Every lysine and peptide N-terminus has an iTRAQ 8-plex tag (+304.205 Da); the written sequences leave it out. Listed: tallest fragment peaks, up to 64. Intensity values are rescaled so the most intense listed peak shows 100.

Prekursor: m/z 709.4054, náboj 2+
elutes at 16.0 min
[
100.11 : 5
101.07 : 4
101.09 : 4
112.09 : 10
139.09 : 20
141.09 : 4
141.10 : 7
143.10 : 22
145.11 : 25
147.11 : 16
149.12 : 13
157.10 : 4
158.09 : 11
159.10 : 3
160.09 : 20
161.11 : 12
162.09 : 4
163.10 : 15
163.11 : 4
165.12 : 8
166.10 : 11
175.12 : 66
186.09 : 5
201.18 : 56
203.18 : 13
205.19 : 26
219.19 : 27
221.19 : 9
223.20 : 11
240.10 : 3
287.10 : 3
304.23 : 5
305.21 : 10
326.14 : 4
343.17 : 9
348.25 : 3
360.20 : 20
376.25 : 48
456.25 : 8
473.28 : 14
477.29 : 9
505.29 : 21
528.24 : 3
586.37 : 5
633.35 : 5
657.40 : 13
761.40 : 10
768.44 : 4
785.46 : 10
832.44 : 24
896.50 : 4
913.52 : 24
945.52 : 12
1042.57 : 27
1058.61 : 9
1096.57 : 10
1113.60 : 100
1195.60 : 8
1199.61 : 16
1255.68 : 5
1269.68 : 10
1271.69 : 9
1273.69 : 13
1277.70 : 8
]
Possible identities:
  AEQQAILGQR	confident, 99%
Elemental formula: C53[13C]7H104N19[15N]O19
Explained intensity: 41%
Order taken from the database: G8-Q9
Ion assignments:
y1: 175.12
y3: 360.20
y4: 473.28
y5: 586.37
y6: 657.40
y7: 785.46
y8: 913.52
y9: 1042.57
b1: 376.25
b2: 505.29
b3: 633.35
b4: 761.40
b5: 832.44
b6: 945.52
b7: 1058.61
y1-NH3: 158.09
y3-NH3: 343.17
y4-NH3: 456.25
y7-NH3: 768.44
y8-NH3: 896.50
a1: 348.25
a2: 477.29
imm. Q: 101.07
imm. R-NH3: 112.09
intact tag: 305.21

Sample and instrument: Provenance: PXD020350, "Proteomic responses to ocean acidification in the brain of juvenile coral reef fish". The biological material was derived from Acanthochromis polyacanthus. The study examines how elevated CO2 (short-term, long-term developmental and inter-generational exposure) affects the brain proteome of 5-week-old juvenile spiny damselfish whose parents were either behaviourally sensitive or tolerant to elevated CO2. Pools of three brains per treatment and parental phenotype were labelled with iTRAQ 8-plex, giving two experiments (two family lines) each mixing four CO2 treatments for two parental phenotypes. The sample: material: whole brain; time: juvenile, 5 weeks old; extract: protein, tryptic peptides, SCX fractionated; mixed channels: control and elevated CO2 (short-term, long-term, inter-generational) for sensitive and tolerant parental phenotypes. Digestion: trypsin. Instrument used: Q Exactive HF.